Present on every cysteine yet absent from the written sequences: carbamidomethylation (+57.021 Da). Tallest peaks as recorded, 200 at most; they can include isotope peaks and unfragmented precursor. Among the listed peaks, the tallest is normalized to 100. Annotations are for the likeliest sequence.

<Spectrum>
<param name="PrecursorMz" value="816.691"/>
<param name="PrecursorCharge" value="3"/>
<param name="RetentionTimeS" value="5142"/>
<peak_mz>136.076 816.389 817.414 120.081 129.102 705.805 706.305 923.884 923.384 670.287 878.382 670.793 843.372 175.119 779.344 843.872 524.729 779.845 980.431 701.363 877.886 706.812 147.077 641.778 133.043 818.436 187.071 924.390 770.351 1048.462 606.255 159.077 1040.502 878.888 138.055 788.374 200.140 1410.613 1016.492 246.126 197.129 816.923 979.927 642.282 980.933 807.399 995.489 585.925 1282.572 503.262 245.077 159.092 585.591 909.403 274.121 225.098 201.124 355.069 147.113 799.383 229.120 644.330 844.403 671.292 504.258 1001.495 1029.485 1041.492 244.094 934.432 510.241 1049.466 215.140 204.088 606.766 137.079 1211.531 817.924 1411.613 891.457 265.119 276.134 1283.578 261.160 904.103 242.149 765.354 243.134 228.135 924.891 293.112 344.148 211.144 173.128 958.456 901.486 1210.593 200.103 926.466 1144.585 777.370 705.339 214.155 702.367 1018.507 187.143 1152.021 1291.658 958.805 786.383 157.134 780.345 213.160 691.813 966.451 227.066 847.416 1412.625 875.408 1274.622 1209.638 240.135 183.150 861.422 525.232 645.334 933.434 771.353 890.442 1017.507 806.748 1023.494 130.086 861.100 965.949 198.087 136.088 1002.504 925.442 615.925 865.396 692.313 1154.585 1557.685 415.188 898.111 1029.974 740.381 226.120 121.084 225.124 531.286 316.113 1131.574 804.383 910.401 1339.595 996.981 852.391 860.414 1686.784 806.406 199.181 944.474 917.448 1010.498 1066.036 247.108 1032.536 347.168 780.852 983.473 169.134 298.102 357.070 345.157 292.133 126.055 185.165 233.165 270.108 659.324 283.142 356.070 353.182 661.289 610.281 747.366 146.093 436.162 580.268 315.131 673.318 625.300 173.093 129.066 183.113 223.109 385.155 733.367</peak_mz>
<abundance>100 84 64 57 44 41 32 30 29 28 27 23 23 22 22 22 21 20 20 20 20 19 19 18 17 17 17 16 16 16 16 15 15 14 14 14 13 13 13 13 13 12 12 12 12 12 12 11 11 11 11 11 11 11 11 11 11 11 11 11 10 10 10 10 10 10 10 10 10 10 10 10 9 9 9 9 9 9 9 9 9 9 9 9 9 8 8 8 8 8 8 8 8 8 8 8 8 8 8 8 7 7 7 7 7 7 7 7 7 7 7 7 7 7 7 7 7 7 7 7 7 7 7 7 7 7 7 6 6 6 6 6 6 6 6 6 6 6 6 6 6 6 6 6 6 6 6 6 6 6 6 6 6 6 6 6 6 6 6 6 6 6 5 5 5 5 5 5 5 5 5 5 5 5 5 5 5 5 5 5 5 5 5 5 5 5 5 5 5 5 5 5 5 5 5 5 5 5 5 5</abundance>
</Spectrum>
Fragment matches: 120.081 is immonium F; 121.084 is immonium F+i; 129.066 is y2-H2O; 133.043 is immonium C(cam); 136.076 is immonium Y; 137.079 is immonium Y+i; 147.077 is y2; 200.103 is int AGA; 225.098 is b2; 244.094 is y3-H2O; 247.108 is b4-NH3^2; 276.134 is int GAF; 298.102 is int EDA-H2O; 316.113 is int EDA; 344.148 is int VED; 510.241 is b4; 524.729 is b8^2; 525.232 is b8^2+i; 606.255 is b9^2; 641.778 is b10^2; 642.282 is b10^2+i; 661.289 is b11-H2O^2; 670.287 is b11^2; 670.793 is b11^2+i; 671.292 is b11^2+2i; 705.805 is b12^2; 706.305 is b12^2+i; 706.812 is b12^2+2i; 770.351 is b6; 771.353 is b6+i; 779.344 is b13^2; 779.845 is b13^2+i; 780.345 is b13^2+2i; 780.852 is b13^2+3i; 843.372 is b14^2; 843.872 is b14^2+i; 923.384 is b15^2; 923.884 is b15^2+i; 924.390 is b15^2+2i; 924.891 is b15^2+3i; 933.434 is b7; 979.927 is b16^2; 980.431 is b16^2+i; 980.933 is b16^2+2i; 1048.462 is b8; 1049.466 is b8+i; 1211.531 is b9; 1282.572 is b10; 1283.578 is b10+i; 1339.595 is b11; 1410.613 is b12; 1411.613 is b12+i; 1412.625 is b12+2i; 1557.685 is b13
First choice: SHREPYYDYAGAFQCLVEDAG (99%)
Mods: only the fixed ones
Elemental formula: C108H150N28O36S
Theoretical neutral mass: 2447.0488 Da
Matched intensity: 39%
Bond coverage: 14 of 20
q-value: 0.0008
Precursor neutral mass: 2447.051 Da
Termini: one end was not made by the enzyme

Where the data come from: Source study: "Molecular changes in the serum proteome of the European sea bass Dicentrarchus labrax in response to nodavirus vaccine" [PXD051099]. The sample was obtained from Dicentrarchus labrax. Experimental condition: material: blood serum. The proteins had been digested by trypsin. MS used: Orbitrap Exploris 480.